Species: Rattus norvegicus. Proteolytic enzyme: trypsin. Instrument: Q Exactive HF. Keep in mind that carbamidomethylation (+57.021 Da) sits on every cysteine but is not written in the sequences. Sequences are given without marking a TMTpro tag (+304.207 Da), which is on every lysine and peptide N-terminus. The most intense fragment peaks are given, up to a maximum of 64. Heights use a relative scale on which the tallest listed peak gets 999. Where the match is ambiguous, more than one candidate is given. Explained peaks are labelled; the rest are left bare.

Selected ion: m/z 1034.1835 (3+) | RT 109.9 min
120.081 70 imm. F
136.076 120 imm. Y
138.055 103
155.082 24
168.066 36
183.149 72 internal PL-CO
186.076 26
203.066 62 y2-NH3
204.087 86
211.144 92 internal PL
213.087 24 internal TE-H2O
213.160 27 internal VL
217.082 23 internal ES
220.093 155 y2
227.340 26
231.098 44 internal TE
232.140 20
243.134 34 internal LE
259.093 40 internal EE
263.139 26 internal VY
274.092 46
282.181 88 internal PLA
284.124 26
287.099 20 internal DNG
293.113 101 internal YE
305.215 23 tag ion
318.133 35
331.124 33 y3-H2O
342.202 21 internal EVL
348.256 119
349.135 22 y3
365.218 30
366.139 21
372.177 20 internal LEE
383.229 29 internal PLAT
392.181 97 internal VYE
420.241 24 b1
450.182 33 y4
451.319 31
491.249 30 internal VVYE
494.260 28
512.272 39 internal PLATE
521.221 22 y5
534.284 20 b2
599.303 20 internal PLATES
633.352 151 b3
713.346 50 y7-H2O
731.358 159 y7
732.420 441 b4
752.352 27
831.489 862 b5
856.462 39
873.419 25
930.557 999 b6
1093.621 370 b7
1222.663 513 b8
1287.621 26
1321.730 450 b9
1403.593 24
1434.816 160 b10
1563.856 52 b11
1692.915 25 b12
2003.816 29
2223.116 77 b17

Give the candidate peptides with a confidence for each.
DNVVVVYEVLEEMLDNGFPLATESN
Chance of being right: 99%
Close rivals: n/a

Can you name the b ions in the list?
b1, b2, b3, b4, b5, b6, b7, b8, b9, b10, b11, b12 and b17.